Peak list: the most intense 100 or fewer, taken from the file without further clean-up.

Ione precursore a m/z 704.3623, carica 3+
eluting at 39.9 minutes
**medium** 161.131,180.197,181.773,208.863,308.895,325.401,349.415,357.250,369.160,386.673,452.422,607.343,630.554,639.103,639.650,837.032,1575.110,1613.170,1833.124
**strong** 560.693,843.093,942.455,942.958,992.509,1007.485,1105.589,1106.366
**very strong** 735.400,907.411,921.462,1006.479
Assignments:
- 357.250: y3+
- 607.343: y5+
- 735.400: y7+
- 907.411: b9+
- 921.462: y9+
- 992.509: y10+
- 1006.479: b10+
- 1007.485: b10+ isotope
- 1105.589: y11+
ID: SGEKVYGDAVIAADGAYSPIK 0.90
PTMs: none
Calculated monoisotopic mass: 2110.0582 Da
Share of listed intensity explained: 45%
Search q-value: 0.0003
Organism: Mycolicibacterium smegmatis
Observed mass: 2110.065 Da
Order taken from the database: S1-A9, A13-D14, G15-A16, Y17-S18, P19-K21

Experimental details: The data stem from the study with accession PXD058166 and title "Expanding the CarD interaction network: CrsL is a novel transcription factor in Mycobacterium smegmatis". The sample was prepared from Mycolicibacterium smegmatis. Experimental condition: material: cells; genotype: ApeB-FLAG; treatment: anhydrotetracycline induction; dose: 10 ng/mL anhydrotetracycline; time: exponential phase (6 h); medium: Middlebrook 7H9 with 0.2% glycerol and 0.05% Tween 80; extract: anti-FLAG immunoprecipitation eluate. Proteins were subjected to digestion with trypsin. The peptide ions were fragmented by HCD; the mass spectrometer was Orbitrap Fusion Lumos.